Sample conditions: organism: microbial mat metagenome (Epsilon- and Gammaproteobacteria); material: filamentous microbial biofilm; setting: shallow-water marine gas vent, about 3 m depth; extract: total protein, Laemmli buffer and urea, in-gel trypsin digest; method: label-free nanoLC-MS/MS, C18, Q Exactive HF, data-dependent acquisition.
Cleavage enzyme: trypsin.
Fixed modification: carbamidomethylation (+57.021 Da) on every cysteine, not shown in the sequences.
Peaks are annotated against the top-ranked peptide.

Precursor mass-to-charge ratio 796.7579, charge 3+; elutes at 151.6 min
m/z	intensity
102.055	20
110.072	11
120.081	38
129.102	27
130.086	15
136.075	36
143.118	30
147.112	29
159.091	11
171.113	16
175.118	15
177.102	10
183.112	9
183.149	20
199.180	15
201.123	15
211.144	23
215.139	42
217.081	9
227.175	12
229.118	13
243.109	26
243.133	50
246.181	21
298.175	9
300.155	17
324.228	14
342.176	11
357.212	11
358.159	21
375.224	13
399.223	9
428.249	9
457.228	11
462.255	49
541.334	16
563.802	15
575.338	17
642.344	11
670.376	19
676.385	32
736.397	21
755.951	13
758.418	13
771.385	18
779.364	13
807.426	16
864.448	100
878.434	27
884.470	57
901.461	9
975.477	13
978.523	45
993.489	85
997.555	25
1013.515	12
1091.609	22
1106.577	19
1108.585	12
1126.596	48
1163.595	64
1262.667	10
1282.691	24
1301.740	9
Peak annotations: imm. E = 102.06, y(1)-H2O+ = 129.10, y(1)-NH3+ = 130.09, GI-CO internal = 143.12, y(1)+ = 147.11, GI internal = 171.11, IS-H2O internal = 183.11, LI-CO internal = 199.18, IS internal = 201.12, a(2)+ = 215.14, SE internal = 217.08, LI internal = 227.18, EV internal = 229.12, b(2)+ = 243.13, y(2)+ = 246.18, DAL internal = 300.16, y(3)-H2O+ = 357.21, b(3)+ = 358.16, y(3)+ = 375.22, IEVG internal = 399.22, KDAL internal = 428.25, b(4)+ = 457.23, y(4)+ = 462.26, b(10)++ = 563.80, y(5)+ = 575.34, y(6)+ = 676.39, b(7)+ = 771.39, y(7)+ = 807.43, y(8)+ = 864.45, b(8)+ = 884.47, y(9)-H2O+ = 975.48, y(9)+ = 993.49, b(9)+ = 997.56, y(10)+ = 1106.58, b(10)-H2O+ = 1108.59, b(10)+ = 1126.60, y(11)+ = 1163.60, y(12)+ = 1262.67, b(12)+ = 1282.69
Putative peptide: LEDVKDALIEVGIEGMTISEVK (99%)
Modifications: none
Formula: C104H178N24O37S
Calculated mass: 2387.2505 Da
Mass error: +0.6 ppm
Matched intensity: 69%
Backbone bonds with an ion: 18 of 21
Precursor neutral mass: 2387.252 Da